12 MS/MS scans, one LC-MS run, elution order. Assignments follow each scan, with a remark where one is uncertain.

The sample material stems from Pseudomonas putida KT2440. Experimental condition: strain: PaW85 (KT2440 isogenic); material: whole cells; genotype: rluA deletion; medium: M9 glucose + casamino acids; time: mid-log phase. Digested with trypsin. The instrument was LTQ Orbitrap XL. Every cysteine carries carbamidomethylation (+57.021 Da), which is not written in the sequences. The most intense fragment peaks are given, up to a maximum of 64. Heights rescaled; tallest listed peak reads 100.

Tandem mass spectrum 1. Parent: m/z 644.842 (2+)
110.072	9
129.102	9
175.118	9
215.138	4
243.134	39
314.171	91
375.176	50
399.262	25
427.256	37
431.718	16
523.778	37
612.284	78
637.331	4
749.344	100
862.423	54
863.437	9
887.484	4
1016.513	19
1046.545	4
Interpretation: LEAIIHGGGHER
Probability: 99%
Alternative assignments: -
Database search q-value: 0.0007 | Taxon: Pseudomonas putida | Observed mass: 1287.669 Da
Annotated peaks:
- immonium H, 110.07
- y1, 175.12
- a2, 215.14
- b2, 243.13
- b3, 314.17
- y7^2, 375.18
- a4, 399.26
- b4, 427.26
- y8^2, 431.72
- y10^2, 523.78
- y6, 612.28
- y7, 749.34
- y8, 862.42
- y10, 1046.55

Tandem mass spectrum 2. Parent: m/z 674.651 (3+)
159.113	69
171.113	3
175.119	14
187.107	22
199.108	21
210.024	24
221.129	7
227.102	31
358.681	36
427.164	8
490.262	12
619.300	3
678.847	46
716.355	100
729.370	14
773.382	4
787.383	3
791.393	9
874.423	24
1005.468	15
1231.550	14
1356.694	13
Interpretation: VATYDLQPEMSAPEVTDR
Probability: 99%
Alternative assignments: -
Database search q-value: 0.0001 | Taxon: Pseudomonas putida | Observed mass: 2020.931 Da
Annotated peaks:
- b2, 171.11
- y1, 175.12
- internal PE-CO, 199.11
- internal PE, 227.10
- y6^2, 358.68
- y4, 490.26
- y5, 619.30
- y6, 716.36
- b7-H2O, 773.38
- y7, 787.38
- b7, 791.39
- y8, 874.42
- y9, 1005.47
- y11, 1231.55

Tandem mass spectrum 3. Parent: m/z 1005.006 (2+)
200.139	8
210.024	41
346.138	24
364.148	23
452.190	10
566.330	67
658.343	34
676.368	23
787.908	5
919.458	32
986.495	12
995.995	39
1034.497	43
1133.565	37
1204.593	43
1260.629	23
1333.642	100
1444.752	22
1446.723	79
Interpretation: EYAAKIEAVDVTVEQGMR
Probability: 90%
Alternative assignments: -
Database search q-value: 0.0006 | Taxon: Pseudomonas putida | Observed mass: 2007.997 Da
Annotated peaks:
- internal AK, 200.14
- b3-H2O, 346.14
- b3, 364.15
- b6-H2O, 658.34
- b6, 676.37
- y14^2, 787.91
- y8, 919.46
- precursor-H2O^2, 996.00
- y9, 1034.50
- y10, 1133.57
- y11, 1204.59
- y12, 1333.64
- y13, 1446.72

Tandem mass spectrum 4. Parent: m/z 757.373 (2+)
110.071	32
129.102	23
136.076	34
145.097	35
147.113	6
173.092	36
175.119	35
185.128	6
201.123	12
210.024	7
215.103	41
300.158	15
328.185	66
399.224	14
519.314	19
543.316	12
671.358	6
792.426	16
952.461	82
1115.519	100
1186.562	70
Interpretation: VDIAYCCLGTTLK
Probability: 70%
Alternative assignments: VDIAYCCLGTTIK (25%)
Observed mass: 1512.731 Da
Annotated peaks (best match):
- y1-H2O, 129.10
- immonium Y, 136.08
- y1, 147.11
- internal IA, 185.13
- b2, 215.10
- internal DIA, 300.16
- b3, 328.19
- b4, 399.22
- y5, 519.31
- y7, 792.43
- y8, 952.46
- y9, 1115.52
- y10, 1186.56

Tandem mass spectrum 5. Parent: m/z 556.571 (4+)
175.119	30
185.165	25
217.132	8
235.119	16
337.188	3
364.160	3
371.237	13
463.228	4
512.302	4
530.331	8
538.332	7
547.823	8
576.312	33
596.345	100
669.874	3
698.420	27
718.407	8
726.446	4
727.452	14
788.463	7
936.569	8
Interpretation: LVPHEVLPFPAKDHLLLER
Probability: 90%
Alternative assignments: -
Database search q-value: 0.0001 | Taxon: Pseudomonas putida | Observed mass: 2222.255 Da
Annotated peaks:
- y1, 175.12
- a2, 185.17
- internal PH, 235.12
- internal PHE, 364.16
- internal VPHE, 463.23
- y8^2, 512.30
- y4, 530.33
- y9^2, 547.82
- b5, 576.31
- y10^2, 596.35
- y11^2, 669.87
- y12^2, 718.41
- b7, 788.46

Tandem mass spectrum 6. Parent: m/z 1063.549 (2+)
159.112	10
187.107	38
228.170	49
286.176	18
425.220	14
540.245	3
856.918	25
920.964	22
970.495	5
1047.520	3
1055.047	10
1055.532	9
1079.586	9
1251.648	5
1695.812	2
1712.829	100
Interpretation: SVVKPNSYGDIKNLADFMK
Probability: 90%
Alternative assignments: -
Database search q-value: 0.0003 | Taxon: Pseudomonas putida | Observed mass: 2125.083 Da
Annotated peaks:
- a2, 159.11
- b2, 187.11
- internal VK, 228.17
- b3, 286.18
- y3, 425.22
- y4, 540.25
- y15^2, 856.92
- y16^2, 920.96
- y17^2, 970.50
- b10, 1047.52
- precursor-NH3^2, 1055.05
- y9, 1079.59
- y11, 1251.65
- y15-NH3, 1695.81
- y15, 1712.83

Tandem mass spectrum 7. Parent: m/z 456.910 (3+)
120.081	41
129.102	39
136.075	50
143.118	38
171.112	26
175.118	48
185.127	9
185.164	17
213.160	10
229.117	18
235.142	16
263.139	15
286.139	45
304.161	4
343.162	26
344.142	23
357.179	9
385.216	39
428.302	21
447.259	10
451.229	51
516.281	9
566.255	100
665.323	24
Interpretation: YVLAVSAVDFER
Probability: 99%
Alternative assignments: -
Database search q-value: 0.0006 | Taxon: Pseudomonas putida | Observed mass: 1367.708 Da
Annotated peaks:
- immonium F, 120.08
- immonium Y, 136.08
- internal AV-CO, 143.12
- internal AV, 171.11
- y1, 175.12
- internal LA, 185.13
- internal VL-CO, 185.16
- internal VL, 213.16
- a2, 235.14
- b2, 263.14
- internal AVD, 286.14
- y2, 304.16
- b4, 447.26
- y3, 451.23
- y4, 566.26
- y5, 665.32

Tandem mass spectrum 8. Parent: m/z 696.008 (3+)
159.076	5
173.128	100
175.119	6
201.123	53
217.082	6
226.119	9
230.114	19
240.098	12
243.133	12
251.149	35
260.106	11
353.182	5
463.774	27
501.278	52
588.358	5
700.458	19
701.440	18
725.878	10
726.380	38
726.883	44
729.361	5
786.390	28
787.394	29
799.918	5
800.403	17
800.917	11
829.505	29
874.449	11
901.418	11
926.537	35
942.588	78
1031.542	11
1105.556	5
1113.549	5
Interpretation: SAAMFMEAYGTPQIQALTR
Probability: 90%
Alternative assignments: -
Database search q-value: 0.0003 | Taxon: Pseudomonas putida | Observed mass: 2085.002 Da
Annotated peaks:
- b2, 159.08
- y1, 175.12
- b3, 230.11
- y8^2, 463.77
- y6, 701.44
- y8, 926.54

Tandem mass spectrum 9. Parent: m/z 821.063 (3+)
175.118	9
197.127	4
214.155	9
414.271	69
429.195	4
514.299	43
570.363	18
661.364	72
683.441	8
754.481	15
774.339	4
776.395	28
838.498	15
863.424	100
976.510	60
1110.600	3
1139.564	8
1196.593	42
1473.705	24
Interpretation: VCSDALQTLGGYGYLSDFPLER
Probability: 90%
Alternative assignments: -
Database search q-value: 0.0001 | Taxon: Pseudomonas putida | Observed mass: 2460.167 Da
Annotated peaks:
- y1, 175.12
- y4, 514.30
- y5, 661.36
- b7, 774.34
- y6, 776.40
- y7, 863.42
- y8, 976.51
- y9, 1139.56
- y10, 1196.59
- y13, 1473.71

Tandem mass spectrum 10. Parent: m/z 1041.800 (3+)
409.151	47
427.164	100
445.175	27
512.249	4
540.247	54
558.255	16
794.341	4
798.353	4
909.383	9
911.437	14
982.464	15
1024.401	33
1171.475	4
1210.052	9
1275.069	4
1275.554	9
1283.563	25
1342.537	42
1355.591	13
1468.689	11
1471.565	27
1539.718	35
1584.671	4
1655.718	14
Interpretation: (pyro)-QMTTIFGDNIHNIAIEGNFDDCQEMVK
Probability: 45%
Alternative assignments: (pyro)-QMTTLFGDNIHNIAIEGNFDDCQEMVK (45%)
Observed mass: 3122.378 Da
Annotated peaks (best match):
- b4-H2O, 427.16
- b4, 445.18
- b5-H2O, 540.25
- b5, 558.26
- y6, 794.34
- y7, 909.38
- b17-NH3^2, 911.44
- y8, 1024.40
- y9, 1171.48
- y21^2, 1210.05
- y22-NH3^2, 1275.07
- y22^2, 1283.56
- y11, 1342.54
- b12, 1355.59
- b13, 1468.69
- y12, 1471.57
- b14, 1539.72
- y13, 1584.67
- y14, 1655.72

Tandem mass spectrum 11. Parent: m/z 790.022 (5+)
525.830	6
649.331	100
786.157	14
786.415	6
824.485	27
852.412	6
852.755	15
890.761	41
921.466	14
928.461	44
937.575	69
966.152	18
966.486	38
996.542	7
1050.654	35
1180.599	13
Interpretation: TSTPKPLVLIILDGFGHSDIPEHNAIFAANKPVYDR
Probability: 90%
Alternative assignments: -
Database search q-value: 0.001 | Taxon: Pseudomonas putida | Observed mass: 3945.074 Da
Annotated peaks:
- b10^2, 525.83
- y5, 649.33
- precursor-H2O^5, 786.42
- b8, 824.49
- y23^3, 852.41
- y24^3, 890.76
- y16^2, 921.47
- y25^3, 928.46
- b9, 937.58
- y26^3, 966.15
- y26^3 iso1, 966.49
- b19^2, 996.54
- b10, 1050.65
- y10, 1180.60

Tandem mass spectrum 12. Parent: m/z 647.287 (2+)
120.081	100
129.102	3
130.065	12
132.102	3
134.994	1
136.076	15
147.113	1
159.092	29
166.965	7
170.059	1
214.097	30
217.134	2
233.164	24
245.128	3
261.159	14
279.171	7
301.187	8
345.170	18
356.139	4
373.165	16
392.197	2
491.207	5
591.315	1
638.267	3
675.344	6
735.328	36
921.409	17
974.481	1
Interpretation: WWWPFGGDDK
Probability: 99%
Alternative assignments: -
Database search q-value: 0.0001 | Taxon: Pseudomonas putida | Observed mass: 1292.559 Da
Annotated peaks:
- immonium F, 120.08
- y1-H2O, 129.10
- y1, 147.11
- immonium W, 159.09
- internal PF-CO, 217.13
- internal PF, 245.13
- a2, 345.17
- b2, 373.17
- y5, 491.21
- y6, 638.27
- y7, 735.33
- y8, 921.41